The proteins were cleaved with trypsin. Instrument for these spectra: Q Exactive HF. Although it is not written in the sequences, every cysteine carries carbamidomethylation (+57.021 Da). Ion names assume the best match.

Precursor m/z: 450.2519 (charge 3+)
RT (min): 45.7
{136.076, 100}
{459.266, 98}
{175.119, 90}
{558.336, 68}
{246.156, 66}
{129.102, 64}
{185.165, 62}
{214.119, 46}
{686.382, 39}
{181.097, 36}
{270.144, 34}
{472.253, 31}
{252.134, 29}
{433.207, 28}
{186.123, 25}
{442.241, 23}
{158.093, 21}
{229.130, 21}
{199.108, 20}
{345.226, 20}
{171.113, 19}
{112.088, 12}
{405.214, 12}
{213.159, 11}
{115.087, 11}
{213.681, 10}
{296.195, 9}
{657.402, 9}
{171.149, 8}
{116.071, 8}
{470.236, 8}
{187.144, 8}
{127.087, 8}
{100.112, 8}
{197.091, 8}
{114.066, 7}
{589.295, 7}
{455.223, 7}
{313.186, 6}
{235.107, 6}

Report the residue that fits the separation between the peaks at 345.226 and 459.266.
Subtraction gives 114.040, which matches the residue mass of asparagine (N) (114.043).

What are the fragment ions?
175.12 is y1 +R, 246.16 is y2 +A, 345.23 is y3 +V, 459.27 is y4 +N, 558.34 is y5 +V, 657.40 is y6 +V, 158.09 is y1-NH3, 229.13 is y2-NH3, 442.24 is y4-NH3, 171.11 is internal-VA, 181.10 is internal-PT-H2O, 186.12 is internal-VN-CO, 199.11 is internal-PT, 214.12 is internal-VN, 235.11 is internal-AY, 252.13 is internal-PTA-H2O, 270.14 is internal-PTA, 313.19 is internal-VVN, 433.21 is internal-PTAY, 112.09 is R-NH3 immonium, 136.08 is Y immonium

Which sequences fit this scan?
1. MKPTAYVVNVAR	99%

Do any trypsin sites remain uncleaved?
Missed cleavages: none.